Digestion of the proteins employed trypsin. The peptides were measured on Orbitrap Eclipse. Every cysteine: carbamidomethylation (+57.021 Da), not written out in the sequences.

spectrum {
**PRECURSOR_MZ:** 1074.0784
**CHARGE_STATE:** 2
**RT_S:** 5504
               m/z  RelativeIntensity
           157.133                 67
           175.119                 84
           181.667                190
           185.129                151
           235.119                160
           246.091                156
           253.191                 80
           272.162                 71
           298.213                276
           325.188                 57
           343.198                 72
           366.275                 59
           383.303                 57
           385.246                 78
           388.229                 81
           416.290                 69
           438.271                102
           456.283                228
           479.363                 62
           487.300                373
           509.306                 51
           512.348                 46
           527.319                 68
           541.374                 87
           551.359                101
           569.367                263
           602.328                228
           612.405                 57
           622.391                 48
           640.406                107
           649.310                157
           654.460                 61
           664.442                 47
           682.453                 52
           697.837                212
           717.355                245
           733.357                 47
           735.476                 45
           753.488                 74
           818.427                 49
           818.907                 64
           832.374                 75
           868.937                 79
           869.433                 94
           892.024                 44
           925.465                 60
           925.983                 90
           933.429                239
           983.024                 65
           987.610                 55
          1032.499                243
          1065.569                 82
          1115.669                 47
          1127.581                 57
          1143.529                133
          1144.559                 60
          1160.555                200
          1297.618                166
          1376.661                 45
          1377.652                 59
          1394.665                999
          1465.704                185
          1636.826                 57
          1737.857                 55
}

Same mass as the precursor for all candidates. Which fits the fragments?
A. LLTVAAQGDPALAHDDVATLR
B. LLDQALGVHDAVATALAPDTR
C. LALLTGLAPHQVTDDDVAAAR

Result: C, LALLTGLAPHQVTDDDVAAAR.

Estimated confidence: 99%
Fragment annotation:
- 1394.67: y13
- 487.30: y5
- 298.21: b3
- 569.37: b6
- 717.36: y7
- 1032.50: y10
- 933.43: y9
- 602.33: y6
- 697.84: y13^2
- 1160.56: y11
- 1465.70: y14
- 1297.62: y12
- 235.12: PH internal
- 649.31: y12^2
- 185.13: b2
- 1143.53: y11-NH3
- 551.36: b6-H2O
- 869.43: y17^2 iso1
- 541.37: a6
- 175.12: y1
- 1065.57: prec-NH3^2
- 388.23: y4
- 868.94: y17^2
- 385.25: LLTG internal
- 832.37: y8
- 753.49: b8
- 343.20: TGLA internal
- 272.16: LTG internal
- 157.13: a2
- 654.46: a7
- 925.47: y18^2
- 1377.65: y13-NH3
- 987.61: b10
- 682.45: b7
- 733.36: y14^2
- 1115.67: b11
- 664.44: b7-H2O
- 512.35: b5
- 1376.66: y13-H2O
- 735.48: b8-H2O